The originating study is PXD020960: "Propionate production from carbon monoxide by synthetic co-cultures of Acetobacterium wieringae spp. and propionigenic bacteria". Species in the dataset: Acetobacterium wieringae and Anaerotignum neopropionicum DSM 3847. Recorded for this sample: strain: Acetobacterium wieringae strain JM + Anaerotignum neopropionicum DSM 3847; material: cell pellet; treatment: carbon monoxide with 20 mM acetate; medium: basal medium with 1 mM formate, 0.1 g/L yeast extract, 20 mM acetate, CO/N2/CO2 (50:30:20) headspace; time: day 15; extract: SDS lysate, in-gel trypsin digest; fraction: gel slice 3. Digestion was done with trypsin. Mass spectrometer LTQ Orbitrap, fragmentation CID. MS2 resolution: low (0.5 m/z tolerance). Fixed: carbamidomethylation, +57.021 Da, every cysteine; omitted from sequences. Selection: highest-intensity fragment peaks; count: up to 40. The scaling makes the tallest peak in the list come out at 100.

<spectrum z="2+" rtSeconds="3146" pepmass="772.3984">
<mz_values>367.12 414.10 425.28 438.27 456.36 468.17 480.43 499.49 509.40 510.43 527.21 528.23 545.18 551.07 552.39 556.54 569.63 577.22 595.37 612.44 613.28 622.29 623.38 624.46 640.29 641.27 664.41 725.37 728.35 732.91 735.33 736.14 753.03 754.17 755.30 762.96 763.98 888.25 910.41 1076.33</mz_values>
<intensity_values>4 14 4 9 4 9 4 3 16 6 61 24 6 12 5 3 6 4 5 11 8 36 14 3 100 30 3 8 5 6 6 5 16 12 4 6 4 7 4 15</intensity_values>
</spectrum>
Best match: TLIFNMVTGVTQGY
Estimated probability: 50%
Alternatives: another sequence or form, probability 50%
Assigned peaks: y3 = 367.12, y4 = 468.17, y7 = 725.37, b10 = 1076.33